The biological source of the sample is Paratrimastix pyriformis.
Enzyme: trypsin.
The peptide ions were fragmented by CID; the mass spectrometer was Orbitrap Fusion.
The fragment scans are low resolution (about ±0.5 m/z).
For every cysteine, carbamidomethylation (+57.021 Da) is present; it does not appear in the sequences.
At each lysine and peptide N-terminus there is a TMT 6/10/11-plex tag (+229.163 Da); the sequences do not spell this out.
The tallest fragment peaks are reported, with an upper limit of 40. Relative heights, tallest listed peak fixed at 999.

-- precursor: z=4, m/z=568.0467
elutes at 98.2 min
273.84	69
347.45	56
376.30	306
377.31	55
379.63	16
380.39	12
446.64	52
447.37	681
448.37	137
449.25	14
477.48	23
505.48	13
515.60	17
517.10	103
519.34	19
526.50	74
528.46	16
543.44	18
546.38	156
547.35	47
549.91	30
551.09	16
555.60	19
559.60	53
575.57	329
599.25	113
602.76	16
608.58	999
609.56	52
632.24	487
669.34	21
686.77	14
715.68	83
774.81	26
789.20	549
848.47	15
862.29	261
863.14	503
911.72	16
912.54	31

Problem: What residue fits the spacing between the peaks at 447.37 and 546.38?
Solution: That is a gap of 99.01, so it matches valine (V) (residue mass 99.07).

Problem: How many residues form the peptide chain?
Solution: 15 residues in total.

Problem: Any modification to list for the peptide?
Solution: The answer is no.

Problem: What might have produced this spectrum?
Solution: FYPHTHNMDGFFVAK
Assignment confidence: high, 99%

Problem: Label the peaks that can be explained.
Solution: 273.84 is y3^2 | 347.45 is y4^2 | 376.30 is y1 | 377.31 is b1 | 447.37 is y2 | 448.37 is y2 isotope | 546.38 is y3 | 547.35 is y3 isotope | 575.57 is b12^3 | 608.58 is b13^3 | 632.24 is b14^3 | 715.68 is b10^2 | 789.20 is b11^2 | 862.29 is b12^2

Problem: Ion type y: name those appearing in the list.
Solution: y1, y2, y3 and y4.

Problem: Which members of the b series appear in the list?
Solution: b1, b10, b11, b12, b13 and b14.

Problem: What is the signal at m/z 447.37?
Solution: The peak at m/z 447.37 is y2: the last 2 residues (AK), charge 1+.